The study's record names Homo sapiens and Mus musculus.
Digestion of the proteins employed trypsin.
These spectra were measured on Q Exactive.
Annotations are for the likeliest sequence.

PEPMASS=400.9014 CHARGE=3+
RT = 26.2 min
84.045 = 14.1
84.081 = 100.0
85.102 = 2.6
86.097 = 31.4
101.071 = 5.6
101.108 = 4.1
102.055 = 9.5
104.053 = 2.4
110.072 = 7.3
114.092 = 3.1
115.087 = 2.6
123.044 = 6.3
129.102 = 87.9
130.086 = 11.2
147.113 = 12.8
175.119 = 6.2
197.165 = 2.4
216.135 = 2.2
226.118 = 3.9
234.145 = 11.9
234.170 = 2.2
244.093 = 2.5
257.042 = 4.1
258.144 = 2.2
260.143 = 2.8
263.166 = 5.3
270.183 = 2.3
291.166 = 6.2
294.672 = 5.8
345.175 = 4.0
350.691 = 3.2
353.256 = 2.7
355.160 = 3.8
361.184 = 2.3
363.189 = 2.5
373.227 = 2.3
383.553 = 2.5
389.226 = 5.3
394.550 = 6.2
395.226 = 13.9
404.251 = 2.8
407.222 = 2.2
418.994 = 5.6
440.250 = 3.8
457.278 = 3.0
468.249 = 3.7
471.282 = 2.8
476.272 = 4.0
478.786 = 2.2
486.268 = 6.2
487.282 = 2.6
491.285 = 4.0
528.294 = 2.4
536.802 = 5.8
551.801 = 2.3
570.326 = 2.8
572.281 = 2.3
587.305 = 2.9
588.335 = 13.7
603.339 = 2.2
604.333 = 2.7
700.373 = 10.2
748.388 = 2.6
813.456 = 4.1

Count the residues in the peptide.
Number of residues: 11.

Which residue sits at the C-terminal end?
It is lysine (K).

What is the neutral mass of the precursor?
A neutral mass of 1199.682 Da follows from (m/z − 1.00728) × 3.

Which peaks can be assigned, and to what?
84.08 immonium K-NH3, 129.10 y1-H2O, 86.10 immonium L/I, 84.05 immonium E-H2O, 395.23 p-NH3+++, 588.34 y6, 147.11 y1, 234.15 y2, 130.09 y1-NH3, 102.06 immonium E, 291.17 y3, 536.80 y10++, 294.67 y6++, 101.11 a1, 345.18 internal-SLGS, 491.29 y5, 355.16 b3-NH3, 468.25 b4-NH3, 570.33 y6-H2O, 404.25 y4, 528.29 y10-NH3++, 216.14 y2-H2O, 258.14 b2

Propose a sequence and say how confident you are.
KENIKPSLGSK
Chance of being right: 99%

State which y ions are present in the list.
y1, y2, y3, y4, y5, y6 and y10.

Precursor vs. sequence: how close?
Calculated m/z 400.9031 implies an error of -4.2 ppm.

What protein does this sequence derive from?
AT-rich interactive domain-containing protein 4B (ARID4B, Q4LE39, Homo sapiens), residues 462 to 472; number of other genes with the same peptide: 1.

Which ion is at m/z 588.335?
mz=588.335; ion=y6; description=the last 6 residues (PSLGSK), charge 1+